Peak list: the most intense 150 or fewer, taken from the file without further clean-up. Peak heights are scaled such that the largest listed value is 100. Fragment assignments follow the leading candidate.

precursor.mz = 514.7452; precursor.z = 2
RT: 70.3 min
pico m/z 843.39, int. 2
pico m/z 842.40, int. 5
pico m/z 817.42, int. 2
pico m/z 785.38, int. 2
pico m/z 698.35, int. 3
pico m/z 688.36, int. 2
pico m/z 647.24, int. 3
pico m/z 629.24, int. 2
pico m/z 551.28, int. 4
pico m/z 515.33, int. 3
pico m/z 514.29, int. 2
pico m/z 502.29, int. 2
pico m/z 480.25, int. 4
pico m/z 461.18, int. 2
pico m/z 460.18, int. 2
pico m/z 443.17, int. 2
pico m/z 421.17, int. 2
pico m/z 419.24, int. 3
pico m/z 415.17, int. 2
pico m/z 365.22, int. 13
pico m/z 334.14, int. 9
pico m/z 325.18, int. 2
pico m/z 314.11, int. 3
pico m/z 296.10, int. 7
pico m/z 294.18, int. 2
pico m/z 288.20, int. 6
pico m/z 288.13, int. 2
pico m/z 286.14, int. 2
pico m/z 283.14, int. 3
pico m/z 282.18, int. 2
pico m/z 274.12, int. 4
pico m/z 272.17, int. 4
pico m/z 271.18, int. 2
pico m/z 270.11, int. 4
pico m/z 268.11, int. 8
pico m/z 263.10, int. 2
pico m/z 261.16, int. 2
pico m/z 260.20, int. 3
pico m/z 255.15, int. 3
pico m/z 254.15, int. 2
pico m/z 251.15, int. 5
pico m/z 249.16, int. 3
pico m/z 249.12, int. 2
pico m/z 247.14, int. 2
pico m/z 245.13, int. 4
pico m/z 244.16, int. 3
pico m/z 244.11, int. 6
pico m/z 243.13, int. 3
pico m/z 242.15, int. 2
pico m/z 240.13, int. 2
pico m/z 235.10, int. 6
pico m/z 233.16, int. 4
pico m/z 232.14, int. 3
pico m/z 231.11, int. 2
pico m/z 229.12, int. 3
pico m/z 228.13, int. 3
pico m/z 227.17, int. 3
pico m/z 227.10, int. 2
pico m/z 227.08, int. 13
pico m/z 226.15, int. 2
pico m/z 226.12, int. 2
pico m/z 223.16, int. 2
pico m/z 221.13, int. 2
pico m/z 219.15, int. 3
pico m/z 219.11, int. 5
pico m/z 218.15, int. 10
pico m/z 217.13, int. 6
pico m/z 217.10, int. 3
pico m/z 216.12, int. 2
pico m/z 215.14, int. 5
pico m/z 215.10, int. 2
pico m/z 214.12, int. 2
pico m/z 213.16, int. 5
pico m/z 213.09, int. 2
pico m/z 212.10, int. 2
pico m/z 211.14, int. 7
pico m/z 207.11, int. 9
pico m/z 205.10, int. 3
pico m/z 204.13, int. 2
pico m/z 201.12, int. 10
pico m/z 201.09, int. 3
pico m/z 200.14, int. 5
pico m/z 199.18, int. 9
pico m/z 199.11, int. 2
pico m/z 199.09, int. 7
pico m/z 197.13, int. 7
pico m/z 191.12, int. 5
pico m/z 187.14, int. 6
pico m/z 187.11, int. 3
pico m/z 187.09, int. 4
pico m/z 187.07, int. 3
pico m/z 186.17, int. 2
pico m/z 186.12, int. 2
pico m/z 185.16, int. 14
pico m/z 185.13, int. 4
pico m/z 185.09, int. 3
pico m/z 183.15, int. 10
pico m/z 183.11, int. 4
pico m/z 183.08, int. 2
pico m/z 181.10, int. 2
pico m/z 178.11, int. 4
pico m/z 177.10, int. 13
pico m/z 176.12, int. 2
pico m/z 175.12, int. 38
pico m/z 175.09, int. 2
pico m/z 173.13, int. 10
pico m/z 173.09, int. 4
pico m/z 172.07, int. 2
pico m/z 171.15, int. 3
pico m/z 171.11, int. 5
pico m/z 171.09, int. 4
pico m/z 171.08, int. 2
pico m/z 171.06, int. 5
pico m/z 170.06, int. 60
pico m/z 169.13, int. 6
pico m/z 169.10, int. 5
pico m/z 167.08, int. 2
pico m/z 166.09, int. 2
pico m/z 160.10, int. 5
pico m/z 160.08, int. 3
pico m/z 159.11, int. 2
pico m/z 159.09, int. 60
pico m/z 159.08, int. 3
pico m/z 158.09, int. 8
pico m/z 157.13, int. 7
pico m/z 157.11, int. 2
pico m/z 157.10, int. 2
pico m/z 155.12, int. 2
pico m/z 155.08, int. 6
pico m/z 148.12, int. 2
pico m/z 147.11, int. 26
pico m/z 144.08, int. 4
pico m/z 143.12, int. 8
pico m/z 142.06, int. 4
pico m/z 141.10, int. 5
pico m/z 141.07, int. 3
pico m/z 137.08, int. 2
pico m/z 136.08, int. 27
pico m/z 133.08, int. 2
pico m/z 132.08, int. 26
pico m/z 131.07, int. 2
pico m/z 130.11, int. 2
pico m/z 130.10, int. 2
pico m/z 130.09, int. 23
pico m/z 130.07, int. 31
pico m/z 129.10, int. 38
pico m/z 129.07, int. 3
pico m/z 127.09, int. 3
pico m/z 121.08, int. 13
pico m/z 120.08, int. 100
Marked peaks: 147.11 -> y1, 218.15 -> y2, 365.22 -> y3, 480.25 -> y4, 551.28 -> y5, 698.35 -> y6, 785.38 -> y7, 842.40 -> y8, 244.11 -> b2, 129.10 -> y1-18, 130.09 -> y1-17, 200.14 -> y2-18, 201.12 -> y2-17, 216.12 -> a2, 334.14 -> int(FAD), 421.17 -> int(SFAD), 120.08 -> Imm-F, 159.09 -> Imm-W, 121.08 -> Imm-F isotope, 148.12 -> y1 isotope, 160.10 -> Imm-W isotope
Top candidate: WGSFADFAK (99%)
Modifications: none
Calculated monoisotopic mass: 1027.4763 Da
Mass error: -0.5 ppm
Cleavages seen: 8 of 8
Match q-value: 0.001
Residues whose order the peaks leave open: none

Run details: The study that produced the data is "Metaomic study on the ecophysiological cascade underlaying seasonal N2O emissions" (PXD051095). Long-term metaproteomics, resolved with metagenomes, was combined with ex situ kinetic tests to study the ecophysiology of a nitrous oxide (N2O)-emitting wastewater treatment plant community across seasons. The aim was to find the environmental and operational triggers of nitrification imbalance that lead to N2O emissions. Runs are activated sludge biomass samples collected over time. Bead-beating in TEAB/NaDOC/B-PER, TCA precipitation, urea, DTT/IAA, trypsin digestion, HLB SPE; nanoLC C18 150-min gradient on Q Exactive Plus, DDA top10 HCD. Experimental condition: organism: wastewater treatment plant microbial community; extract: total protein, tryptic peptides. Protease: trypsin. Precursors were fragmented using HCD; instrument: Q Exactive Plus.